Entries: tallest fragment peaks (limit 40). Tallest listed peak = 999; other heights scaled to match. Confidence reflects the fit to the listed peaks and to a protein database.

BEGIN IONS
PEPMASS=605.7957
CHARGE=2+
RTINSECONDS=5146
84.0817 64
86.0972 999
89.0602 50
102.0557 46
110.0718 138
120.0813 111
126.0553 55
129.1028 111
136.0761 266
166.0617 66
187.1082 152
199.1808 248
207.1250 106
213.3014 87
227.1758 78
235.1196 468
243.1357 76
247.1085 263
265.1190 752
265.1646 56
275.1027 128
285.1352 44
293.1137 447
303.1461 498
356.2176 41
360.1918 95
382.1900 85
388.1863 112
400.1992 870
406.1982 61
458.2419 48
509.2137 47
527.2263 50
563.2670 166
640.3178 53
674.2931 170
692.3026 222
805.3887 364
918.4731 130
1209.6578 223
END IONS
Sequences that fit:
1. EYIIEYPHF 0.99
Mods: none
Theoretical neutral mass: 1209.5706 Da
Bond coverage: 6 of 8
Protein: NAD(P) transhydrogenase, mitochondrial (NNT, Q13423)
Protein's organism: Homo sapiens
Measured neutral mass: 1209.577 Da
Order not fixed by the main ion series: E1-Y2, H8-F9
Annotation: 86.0972 [immonium L/I] | 102.0557 [a1] | 110.0718 [immonium H] | 120.0813 [immonium F] | 136.0761 [immonium Y] | 199.1808 [internal II-28] | 207.1250 [internal PH-28] | 227.1758 [internal II] | 235.1196 [internal PH] | 243.1357 [internal IE] | 265.1190 [a2] | 275.1027 [b2-18] | 285.1352 [y2-18] | 293.1137 [b2] | 303.1461 [y2] | 356.2176 [internal IIE] | 382.1900 [y3-18] | 388.1863 [b3-18] | 400.1992 [y3] | 406.1982 [b3] | 527.2263 [internal EYPH] | 563.2670 [y4] | 674.2931 [y5-18] | 692.3026 [y5] | 805.3887 [y6] | 918.4731 [y7]

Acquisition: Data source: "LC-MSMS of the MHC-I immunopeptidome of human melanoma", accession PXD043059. Organism: Homo sapiens. Sample details: extract: MHC class I immunoprecipitated peptides. The workflow contained no protease digestion step. Spectrometer: orbitrap.